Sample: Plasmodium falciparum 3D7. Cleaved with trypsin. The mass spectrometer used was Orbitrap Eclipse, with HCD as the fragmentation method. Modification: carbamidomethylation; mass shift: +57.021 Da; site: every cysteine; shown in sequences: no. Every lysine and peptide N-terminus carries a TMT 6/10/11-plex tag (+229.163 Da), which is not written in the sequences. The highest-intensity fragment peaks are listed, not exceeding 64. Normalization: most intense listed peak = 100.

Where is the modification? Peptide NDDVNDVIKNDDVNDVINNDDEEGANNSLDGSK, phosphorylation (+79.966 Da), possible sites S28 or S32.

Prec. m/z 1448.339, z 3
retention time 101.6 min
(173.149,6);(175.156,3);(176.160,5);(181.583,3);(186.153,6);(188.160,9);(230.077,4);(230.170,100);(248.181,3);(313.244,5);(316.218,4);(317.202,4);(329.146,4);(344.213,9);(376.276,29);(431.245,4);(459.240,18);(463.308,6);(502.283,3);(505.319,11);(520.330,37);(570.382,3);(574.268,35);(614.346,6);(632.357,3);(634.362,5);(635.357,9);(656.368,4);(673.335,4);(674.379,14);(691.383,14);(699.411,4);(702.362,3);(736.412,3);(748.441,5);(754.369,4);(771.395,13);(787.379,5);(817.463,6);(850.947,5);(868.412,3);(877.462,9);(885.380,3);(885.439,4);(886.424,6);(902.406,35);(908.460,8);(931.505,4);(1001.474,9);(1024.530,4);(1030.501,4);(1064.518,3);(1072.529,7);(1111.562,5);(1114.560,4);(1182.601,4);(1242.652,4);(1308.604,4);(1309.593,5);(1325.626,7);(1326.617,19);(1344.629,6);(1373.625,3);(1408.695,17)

The modification is assigned to S28: NDDVNDVIKNDDVNDVINNDDEEGANNS(ph)LDGSK. For y2 at 463.308, y3 at 520.330 and y4 at 635.357, S28 gives a match and placement on S32 gives none.

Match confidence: confident
Fragment assignments: 376.276 [y1] | 463.308 [y2] | 520.330 [y3] | 635.357 [y4] | 748.441 [y5] | 344.213 [b1] | 459.240 [b2] | 574.268 [b3] | 673.335 [b4] | 787.379 [b5] | 902.406 [b6] | 1001.474 [b7] | 1114.560 [b8] | 736.412 [b9^2] | 850.947 [b11^2] | 908.460 [b12^2] | 1072.529 [b15^2] | 817.463 [y6-H3PO4] | 931.505 [y7-H3PO4] | 885.380 [b6-NH3] | 316.218 [a1] | 431.245 [a2] | 230.077 [ND internal] | 329.146 [DVN internal] | 702.362 [KNDD internal] | 230.170 [tag ion]